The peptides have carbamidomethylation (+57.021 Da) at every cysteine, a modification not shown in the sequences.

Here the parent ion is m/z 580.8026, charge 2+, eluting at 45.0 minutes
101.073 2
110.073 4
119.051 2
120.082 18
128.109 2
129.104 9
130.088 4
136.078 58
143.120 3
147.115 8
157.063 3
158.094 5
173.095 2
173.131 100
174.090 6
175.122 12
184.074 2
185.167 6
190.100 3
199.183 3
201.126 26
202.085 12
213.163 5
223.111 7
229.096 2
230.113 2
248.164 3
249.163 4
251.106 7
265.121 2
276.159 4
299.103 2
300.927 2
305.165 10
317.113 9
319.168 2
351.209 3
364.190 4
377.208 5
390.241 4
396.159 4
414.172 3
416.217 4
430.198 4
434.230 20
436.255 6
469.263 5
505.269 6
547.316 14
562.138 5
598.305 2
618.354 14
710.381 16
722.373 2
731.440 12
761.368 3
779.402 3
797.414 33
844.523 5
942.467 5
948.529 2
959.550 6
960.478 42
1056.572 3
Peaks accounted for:
y_1+ +K	147.12
y_2+ +E	276.16
y_3+ +T	377.21
y_4+ +G	434.23
y_5+ +I	547.32
y_6+ +Y	710.38
y_7+ +S	797.41
y_8+ +Y	960.48
b_2+ +SL	201.13
b_3+ +Y	364.19
y_1-H2O+	129.10
y_1-NH3+	130.09
y_4-H2O+	416.22
y_7-H2O+	779.40
y_8-H2O+	942.47
a_2+	173.13
YS-CO internal	223.11
YS internal	251.11
YSY-H2O internal	396.16
YSY internal	414.17
imm(Y)	136.08
First choice: SLYSYIGTEK [confident, 99%]
Calculated mass: 1159.5761 Da | Precursor mass error: +12.5 ppm | Matched intensity: 64% | Cleavages seen: 8 of 9 | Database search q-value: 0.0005 | Species: Carnobacterium maltaromaticum | Order not fixed by the main ion series: S1-L2
Probably mixed in: NSDLILDAATK, 2+, precursor 580.82. Ions: b_2+ 202.09, y_2+ 248.16, b_3+ 317.11, y_4+ 390.24, b_4+ 430.20, y_5+ 505.27, y_6+ 618.35, y_7+ 731.44, y_8+ 844.52, y_9+ 959.55

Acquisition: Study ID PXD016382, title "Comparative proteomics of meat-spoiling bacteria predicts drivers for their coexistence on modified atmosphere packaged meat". Digestion was done with trypsin. Data were collected with HCD fragmentation on Q Exactive HF-X.